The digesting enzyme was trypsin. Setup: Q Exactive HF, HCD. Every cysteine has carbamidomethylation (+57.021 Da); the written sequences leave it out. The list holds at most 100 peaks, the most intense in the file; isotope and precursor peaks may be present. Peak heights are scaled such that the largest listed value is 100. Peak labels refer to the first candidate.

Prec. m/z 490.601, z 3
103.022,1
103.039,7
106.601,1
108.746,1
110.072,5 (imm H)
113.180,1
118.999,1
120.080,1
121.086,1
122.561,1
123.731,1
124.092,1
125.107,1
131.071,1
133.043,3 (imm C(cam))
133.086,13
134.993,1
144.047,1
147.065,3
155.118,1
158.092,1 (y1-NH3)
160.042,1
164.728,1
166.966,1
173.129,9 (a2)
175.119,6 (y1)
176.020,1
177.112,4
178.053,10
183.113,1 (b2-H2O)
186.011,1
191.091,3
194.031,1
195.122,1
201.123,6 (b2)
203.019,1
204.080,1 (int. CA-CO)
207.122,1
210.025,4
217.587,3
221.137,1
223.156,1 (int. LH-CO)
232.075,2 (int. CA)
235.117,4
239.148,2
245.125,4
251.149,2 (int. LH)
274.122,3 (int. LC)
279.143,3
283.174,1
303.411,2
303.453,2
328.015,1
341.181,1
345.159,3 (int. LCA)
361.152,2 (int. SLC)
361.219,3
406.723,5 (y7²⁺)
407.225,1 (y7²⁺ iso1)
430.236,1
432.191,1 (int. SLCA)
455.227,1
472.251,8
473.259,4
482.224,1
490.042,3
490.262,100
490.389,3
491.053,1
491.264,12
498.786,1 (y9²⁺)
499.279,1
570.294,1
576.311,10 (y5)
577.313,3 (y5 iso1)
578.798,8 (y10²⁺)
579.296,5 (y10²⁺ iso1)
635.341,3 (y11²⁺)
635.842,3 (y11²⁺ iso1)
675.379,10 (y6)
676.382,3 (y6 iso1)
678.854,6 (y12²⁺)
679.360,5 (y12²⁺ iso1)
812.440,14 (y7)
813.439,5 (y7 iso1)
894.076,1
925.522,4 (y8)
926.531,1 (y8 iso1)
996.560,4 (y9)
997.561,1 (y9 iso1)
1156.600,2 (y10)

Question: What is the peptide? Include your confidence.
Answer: LSLCALHVTQTAR (prob. 99%)

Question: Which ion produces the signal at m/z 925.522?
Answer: The signal at m/z 925.522 corresponds to y8, namely the last 8 residues (LHVTQTAR), charge 1+.

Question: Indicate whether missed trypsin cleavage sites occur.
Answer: Zero missed sites.

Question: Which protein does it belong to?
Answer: Large ribosomal subunit protein eL18 (Dvir\GJ13360, B4LI71), residues 98 to 110.